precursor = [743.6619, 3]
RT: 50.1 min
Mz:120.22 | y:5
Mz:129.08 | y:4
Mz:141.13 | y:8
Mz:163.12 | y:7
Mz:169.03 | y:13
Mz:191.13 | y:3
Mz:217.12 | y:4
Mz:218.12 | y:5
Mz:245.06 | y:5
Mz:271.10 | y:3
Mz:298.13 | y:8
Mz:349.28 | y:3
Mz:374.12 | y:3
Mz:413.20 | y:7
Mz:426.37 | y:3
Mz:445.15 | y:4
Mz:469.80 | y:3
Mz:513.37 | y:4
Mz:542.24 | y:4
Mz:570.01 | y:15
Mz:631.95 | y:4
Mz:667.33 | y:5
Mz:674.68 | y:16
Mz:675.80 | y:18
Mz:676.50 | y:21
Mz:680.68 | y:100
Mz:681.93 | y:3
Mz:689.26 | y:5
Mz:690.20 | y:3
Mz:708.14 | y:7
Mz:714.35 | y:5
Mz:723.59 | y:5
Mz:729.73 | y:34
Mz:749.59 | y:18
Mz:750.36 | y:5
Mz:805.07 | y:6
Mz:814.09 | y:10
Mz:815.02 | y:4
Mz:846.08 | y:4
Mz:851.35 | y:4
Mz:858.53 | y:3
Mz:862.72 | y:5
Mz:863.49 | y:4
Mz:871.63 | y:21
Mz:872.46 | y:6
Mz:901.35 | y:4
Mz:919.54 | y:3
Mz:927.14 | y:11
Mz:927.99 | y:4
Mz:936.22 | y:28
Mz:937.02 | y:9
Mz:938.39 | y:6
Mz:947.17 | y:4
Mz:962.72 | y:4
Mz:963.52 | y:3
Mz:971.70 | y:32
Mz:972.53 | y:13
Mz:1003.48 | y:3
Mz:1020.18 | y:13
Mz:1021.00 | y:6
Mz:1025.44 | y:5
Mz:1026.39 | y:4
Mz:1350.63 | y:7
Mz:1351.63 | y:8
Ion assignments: 218.12 (y2) | 349.28 (y3) | 851.35 (y7) | 426.37 (y7²⁺) | 938.39 (y8) | 469.80 (y8²⁺) | 1025.44 (y9) | 513.37 (y9²⁺) | 570.01 (y10²⁺) | 1350.63 (y12) | 675.80 (y12²⁺) | 814.09 (y14²⁺) | 871.63 (y15²⁺) | 936.22 (y16²⁺) | 971.70 (y17²⁺) | 1020.18 (y18²⁺) | 191.13 (b1) | 129.08 (y1-H2O) | 927.14 (y16-H2O²⁺) | 163.12 (a1) | 674.68 (y18-H2O³⁺ or y18-NH3³⁺) | 680.68 (y18³⁺ or b12-H2O²⁺) | 749.59 (y13²⁺ or b13-H2O²⁺) | 120.22 (immonium F) | 1026.39 (y9 13C) | 1351.63 (y12 13C)
First choice: (carb)-FPAEDEFPDLSSHNNHMAK
Match confidence: 0.80

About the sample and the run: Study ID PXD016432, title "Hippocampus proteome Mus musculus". Origin (species): Mus musculus. Digestion of the proteins employed trypsin. Which instrument and fragmentation? Orbitrap Fusion ETD and HCD. Low-resolution MS/MS; allow 0.5 m/z on fragment masses.